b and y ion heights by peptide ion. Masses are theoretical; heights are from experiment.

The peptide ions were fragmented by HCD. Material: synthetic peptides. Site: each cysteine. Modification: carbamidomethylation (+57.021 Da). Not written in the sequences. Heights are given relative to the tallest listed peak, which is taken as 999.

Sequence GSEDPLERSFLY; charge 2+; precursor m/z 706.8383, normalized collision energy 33
145.061:120 b(2); 182.081:330 y(1); 274.103:50 b(3); 295.165:190 y(2); 389.130:120 b(4); 512.777:130 y(8)²⁺; 559.759:40 b(10)²⁺; 599.267:30 b(6);
616.301:30 b(11)²⁺; 685.367:150 y(5); 728.310:20 b(7); 814.409:180 y(6); 884.411:50 b(8); 927.493:140 y(7); 971.443:90 b(9); 1024.546:999 y(8);
1118.511:260 b(10); 1139.573:140 y(9); 1231.595:70 b(11); 1268.616:20 y(10)

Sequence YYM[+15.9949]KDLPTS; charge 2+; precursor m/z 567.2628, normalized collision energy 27
106.050:130 y(1); 207.098:120 y(2); 304.150:859 y(3); 327.134:270 b(2); 464.218:150 b(7)²⁺; 474.169:90 b(3); 485.731:250 y(8)²⁺; 514.742:270 b(8)²⁺;
660.356:220 y(6); 717.291:210 b(5); 807.392:849 y(7); 830.375:999 b(6); 970.455:350 y(8)

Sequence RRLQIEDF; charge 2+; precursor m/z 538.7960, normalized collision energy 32
166.086:90 y(1); 277.680:40 b(4)²⁺; 281.113:70 y(2); 313.210:20 b(2); 334.222:20 b(5)²⁺; 398.743:190 b(6)²⁺; 426.294:20 b(3); 456.257:999 b(7)²⁺

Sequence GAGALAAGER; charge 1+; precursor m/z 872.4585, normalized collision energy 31
175.119:999 y(1); 257.124:250 b(4); 361.183:140 y(3); 370.208:220 b(5); 432.220:120 y(4); 441.246:350 b(6); 503.257:120 y(5); 512.283:160 b(7);
569.304:80 b(8); 687.378:70 y(7)

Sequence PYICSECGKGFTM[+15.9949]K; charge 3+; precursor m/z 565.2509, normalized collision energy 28
147.113:70 y(1); 261.123:529 b(2); 294.148:40 y(2); 374.207:90 b(3); 392.705:20 y(7)²⁺; 395.196:40 y(3); 472.720:80 y(8)²⁺; 534.238:50 b(4);
537.241:20 y(9)²⁺; 542.264:10 y(4); 580.757:140 y(10)²⁺; 599.286:130 y(5); 621.270:30 b(5); 660.773:679 y(11)²⁺; 700.802:20 b(12)²⁺; 717.315:999 y(12)²⁺;
727.381:20 y(6); 750.313:40 b(6); 774.320:10 b(13)²⁺; 784.402:60 y(7); 798.846:529 y(13)²⁺; 910.343:10 b(7); 944.433:50 y(8); 1073.475:20 y(9);
1160.507:60 y(10); 1320.538:20 y(11)

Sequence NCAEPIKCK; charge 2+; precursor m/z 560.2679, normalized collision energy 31
147.113:80 y(1); 275.081:719 b(2); 307.143:260 y(2); 323.191:20 y(5)²⁺; 346.118:320 b(3); 435.238:240 y(3); 475.161:150 b(4); 503.246:370 y(8)²⁺;
548.323:40 y(4); 645.375:999 y(5); 685.297:30 b(6); 774.418:300 y(6); 845.455:719 y(7); 973.423:40 b(8); 1005.486:50 y(8)

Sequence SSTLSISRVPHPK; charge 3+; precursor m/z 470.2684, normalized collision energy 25
147.113:30 y(1); 175.071:160 b(2); 244.166:150 y(2); 276.119:30 b(3); 410.743:20 y(7)²⁺; 467.285:50 y(8)²⁺; 478.277:30 y(4); 510.801:440 y(9)²⁺;
567.343:430 y(10)²⁺; 617.867:999 y(11)²⁺; 661.383:190 y(12)²⁺

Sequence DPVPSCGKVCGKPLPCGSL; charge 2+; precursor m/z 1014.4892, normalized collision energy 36
213.087:390 b(2); 219.134:20 y(2); 312.155:150 b(3); 409.208:20 b(4); 436.186:100 y(4); 533.239:999 y(5); 646.323:50 y(6); 743.376:210 y(7);
766.873:30 y(14)²⁺; 810.389:40 y(15)²⁺; 858.915:310 y(16)²⁺; 871.471:50 y(8); 908.449:20 y(17)²⁺; 928.492:70 y(9); 940.456:30 b(9); 956.976:40 y(18)²⁺;
1088.523:120 y(10); 1187.591:70 y(11); 1285.603:20 b(12); 1315.686:20 y(12)

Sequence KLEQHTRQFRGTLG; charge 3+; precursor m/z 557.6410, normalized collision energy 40
189.123:30 y(2); 242.186:10 b(2); 371.229:10 b(3); 503.294:20 y(5); 518.288:70 y(9)²⁺; 586.818:90 y(10)²⁺; 650.362:30 y(6); 650.847:210 y(11)²⁺;
715.368:699 y(12)²⁺; 741.900:20 b(12)²⁺; 771.910:999 y(13)²⁺; 778.421:50 y(7)

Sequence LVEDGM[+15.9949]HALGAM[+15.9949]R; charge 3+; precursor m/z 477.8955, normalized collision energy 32
175.119:263 y(1); 213.160:789 b(2); 322.154:35 y(2); 342.202:18 b(3); 386.200:999 y(7)²⁺; 393.191:88 y(3); 450.213:754 y(4); 457.229:88 b(4);
459.718:70 y(8)²⁺; 488.229:491 y(9)²⁺; 514.251:245 b(5); 545.742:403 y(10)²⁺; 563.297:806 y(5); 610.263:964 y(11)²⁺; 634.334:754 y(6); 659.798:508 y(12)²⁺;
771.393:368 y(7); 869.382:35 b(8); 975.450:18 y(9)

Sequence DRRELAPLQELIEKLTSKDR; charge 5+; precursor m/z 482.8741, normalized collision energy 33
175.119:160 y(1); 279.143:20 b(4)²⁺; 290.146:40 y(2); 335.685:30 b(5)²⁺; 363.880:40 y(9)³⁺; 371.204:999 b(6)²⁺; 401.575:40 y(10)³⁺; 418.241:40 y(3);
419.730:180 b(7)²⁺; 424.253:150 y(7)²⁺; 476.272:819 b(8)²⁺; 488.775:260 y(8)²⁺; 505.273:100 y(4); 540.301:430 b(9)²⁺; 545.317:380 y(9)²⁺; 601.859:220 y(10)²⁺;
604.823:529 b(10)²⁺; 606.321:250 y(5); 661.365:90 b(11)²⁺; 666.380:200 y(11)²⁺; 717.907:20 b(12)²⁺; 719.405:220 y(6); 730.409:20 y(12)²⁺; 782.428:10 b(13)²⁺;
847.500:100 y(7); 976.542:70 y(8)

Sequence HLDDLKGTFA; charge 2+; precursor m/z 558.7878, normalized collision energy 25
237.123:272 y(2); 251.150:726 b(2); 440.730:182 b(8)²⁺; 481.204:182 b(4); 514.264:454 b(9)²⁺; 594.288:91 b(5); 636.372:272 y(6); 722.383:182 b(6);
751.398:91 y(7); 866.425:999 y(8); 880.452:91 b(8); 979.509:454 y(9)

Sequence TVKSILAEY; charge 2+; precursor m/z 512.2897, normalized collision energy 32
182.081:999 y(1); 201.123:140 b(2); 311.124:60 y(2); 329.218:70 b(3); 357.231:20 b(7)²⁺; 416.250:50 b(4); 529.334:120 b(5); 713.456:200 b(7);
823.456:180 y(7); 842.498:110 b(8)